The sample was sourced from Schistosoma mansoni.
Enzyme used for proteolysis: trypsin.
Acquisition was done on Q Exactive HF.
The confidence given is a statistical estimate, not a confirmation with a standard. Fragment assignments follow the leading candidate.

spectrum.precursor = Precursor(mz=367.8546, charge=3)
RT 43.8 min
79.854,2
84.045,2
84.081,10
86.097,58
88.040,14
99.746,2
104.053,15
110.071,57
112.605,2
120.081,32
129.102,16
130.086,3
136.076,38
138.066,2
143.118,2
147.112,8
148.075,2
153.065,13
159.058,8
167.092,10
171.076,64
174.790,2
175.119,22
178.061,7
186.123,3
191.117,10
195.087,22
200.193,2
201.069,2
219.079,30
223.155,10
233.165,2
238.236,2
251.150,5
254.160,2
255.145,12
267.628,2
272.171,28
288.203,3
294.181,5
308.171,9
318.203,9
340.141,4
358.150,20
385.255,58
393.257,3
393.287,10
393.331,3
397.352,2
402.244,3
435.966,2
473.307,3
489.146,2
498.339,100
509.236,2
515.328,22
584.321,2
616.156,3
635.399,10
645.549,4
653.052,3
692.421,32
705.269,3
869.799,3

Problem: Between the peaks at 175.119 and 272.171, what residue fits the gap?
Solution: Gap: 97.052 | Match: proline (P) | Residue mass: 97.053

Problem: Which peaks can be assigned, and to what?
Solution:
- imm(L/I), 86.097
- a1, 88.040
- imm(M), 104.053
- imm(H), 110.071
- imm(Y), 136.076
- internal GH-CO, 167.092
- y1, 175.119
- internal GH, 195.087
- a2, 219.079
- internal HI-CO, 223.155
- internal HI, 251.150
- y2-H2O, 254.160
- y2-NH3, 255.145
- y2, 272.171
- internal GHI, 308.171
- y5^2, 318.203
- internal YGH, 358.150
- y3, 385.255
- y4, 498.339
- y5, 635.399
- y6, 692.421

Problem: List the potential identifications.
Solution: DMYGHILPR, high, 99%